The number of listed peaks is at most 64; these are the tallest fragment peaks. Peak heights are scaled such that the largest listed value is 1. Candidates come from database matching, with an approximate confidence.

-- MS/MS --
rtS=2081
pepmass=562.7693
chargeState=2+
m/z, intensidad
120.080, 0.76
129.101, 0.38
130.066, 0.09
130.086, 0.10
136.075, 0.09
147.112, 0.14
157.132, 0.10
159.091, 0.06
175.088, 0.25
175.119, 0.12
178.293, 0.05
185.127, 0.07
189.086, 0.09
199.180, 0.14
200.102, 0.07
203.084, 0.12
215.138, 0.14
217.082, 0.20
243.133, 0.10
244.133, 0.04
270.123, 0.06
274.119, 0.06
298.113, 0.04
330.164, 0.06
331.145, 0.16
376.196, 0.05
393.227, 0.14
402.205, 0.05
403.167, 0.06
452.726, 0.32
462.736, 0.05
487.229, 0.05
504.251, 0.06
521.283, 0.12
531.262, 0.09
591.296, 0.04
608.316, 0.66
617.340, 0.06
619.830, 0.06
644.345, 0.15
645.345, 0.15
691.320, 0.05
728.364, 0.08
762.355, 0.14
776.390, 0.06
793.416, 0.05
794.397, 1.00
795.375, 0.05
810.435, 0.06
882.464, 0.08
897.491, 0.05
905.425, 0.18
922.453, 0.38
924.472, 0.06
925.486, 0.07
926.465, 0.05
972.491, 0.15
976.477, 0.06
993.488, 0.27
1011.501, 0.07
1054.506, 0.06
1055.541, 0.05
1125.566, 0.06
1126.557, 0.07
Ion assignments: [(175.119, "y1 +R"), (393.227, "y3 +FA"), (521.283, "y4 +Q"), (608.316, "y5 +S"), (794.397, "y6 +W"), (922.453, "y7 +Q"), (993.488, "y8 +A"), (203.084, "b2 +MA"), (331.145, "b3 +Q"), (376.196, "y3-NH3"), (504.251, "y4-NH3"), (591.296, "y5-NH3"), (776.390, "y6-H2O"), (905.425, "y7-NH3"), (452.726, "y7-H2O++"), (976.477, "y8-NH3"), (175.088, "a2"), (200.102, "internal-AQ"), (274.119, "internal-WS"), (120.080, "immonium F"), (159.091, "immonium W")]
Best hit: MAQWSQFAR
Conf.: 0.99
Other contenders: none
PTMs: none
Theoretical neutral mass: 1123.5233 Da
Error: +0.7 ppm
Cleavages seen: 7 of 8
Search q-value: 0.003
Order not fixed by the main ion series: F7-A8

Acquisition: The sample was obtained from Mus musculus. Conditions of this sample: material: liver; extract: carbamyl-lysine peptide immunoenrichment. Protein cleavage by trypsin. Acquisition details: instrument Orbitrap Fusion Lumos, fragmentation HCD.